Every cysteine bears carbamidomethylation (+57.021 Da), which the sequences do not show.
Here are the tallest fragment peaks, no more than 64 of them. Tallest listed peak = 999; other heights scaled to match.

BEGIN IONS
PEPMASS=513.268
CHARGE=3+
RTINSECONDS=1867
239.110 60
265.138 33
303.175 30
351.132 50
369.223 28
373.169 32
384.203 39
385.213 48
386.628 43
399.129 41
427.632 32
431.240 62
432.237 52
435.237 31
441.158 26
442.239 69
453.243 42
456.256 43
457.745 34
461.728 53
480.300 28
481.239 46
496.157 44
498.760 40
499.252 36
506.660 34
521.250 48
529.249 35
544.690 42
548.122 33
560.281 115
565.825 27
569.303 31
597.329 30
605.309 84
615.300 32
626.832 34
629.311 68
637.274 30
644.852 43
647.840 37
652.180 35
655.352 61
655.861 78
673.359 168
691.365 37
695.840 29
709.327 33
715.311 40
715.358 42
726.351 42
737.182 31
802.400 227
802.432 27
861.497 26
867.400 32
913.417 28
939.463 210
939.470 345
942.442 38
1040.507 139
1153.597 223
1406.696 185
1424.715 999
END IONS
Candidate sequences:
* IN[+0.9840]GVLTHELEQQR: 0.98
Modified residues: deamidation on N2
Calculated monoisotopic mass: 1536.7896 Da
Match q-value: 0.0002
Protein's organism: Caulobacter vibrioides
Neutral mass: 1536.782 Da
What each peak is: {"303.18": "y2", "385.21": "b4", "431.24": "y3", "461.73": "y7-NH3 2+", "481.24": "int(LTHE)", "499.25": "int(LEQQ)", "560.28": "y4", "626.83": "y10 2+", "655.35": "y11 2+", "673.36": "y5", "802.40": "y6", "939.46": "y7", "1040.51": "y8", "1153.60": "y9", "1406.70": "y12-H2O", "1424.72": "y12"}

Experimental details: Species sampled: Caulobacter vibrioides NA1000. Sample details: strain: NA1000; material: whole cells. Peptides were produced with trypsin as the protease. Measurements were performed with timsTOF Pro as the instrument.